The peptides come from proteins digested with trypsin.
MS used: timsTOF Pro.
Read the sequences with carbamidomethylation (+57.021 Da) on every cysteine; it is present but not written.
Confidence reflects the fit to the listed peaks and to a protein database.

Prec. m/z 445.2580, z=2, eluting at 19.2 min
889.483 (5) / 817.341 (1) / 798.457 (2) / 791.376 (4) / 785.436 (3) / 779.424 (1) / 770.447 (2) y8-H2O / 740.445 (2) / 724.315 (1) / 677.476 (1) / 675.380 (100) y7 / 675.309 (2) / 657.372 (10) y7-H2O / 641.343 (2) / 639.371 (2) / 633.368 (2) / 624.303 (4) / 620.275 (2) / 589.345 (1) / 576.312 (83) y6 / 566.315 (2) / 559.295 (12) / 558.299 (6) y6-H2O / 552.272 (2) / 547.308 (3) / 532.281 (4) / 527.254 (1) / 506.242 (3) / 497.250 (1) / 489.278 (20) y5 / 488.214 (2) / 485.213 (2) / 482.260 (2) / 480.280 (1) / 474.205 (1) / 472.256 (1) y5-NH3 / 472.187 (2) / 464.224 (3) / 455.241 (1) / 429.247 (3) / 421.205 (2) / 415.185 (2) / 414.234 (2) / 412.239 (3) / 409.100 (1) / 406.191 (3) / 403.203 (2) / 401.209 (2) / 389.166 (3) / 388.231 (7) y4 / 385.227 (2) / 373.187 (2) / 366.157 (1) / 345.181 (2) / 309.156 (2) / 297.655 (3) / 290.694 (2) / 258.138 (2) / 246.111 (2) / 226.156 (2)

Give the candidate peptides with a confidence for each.
  TLVSTGVGR: firm

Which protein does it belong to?
Histidine kinase (SAMN05444388_104356, A0A1M5MYL3), residues 325 to 333.

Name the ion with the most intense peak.
The ion at m/z 675.380 is y7, corresponding to the last 7 residues (VSTGVGR), charge 1+.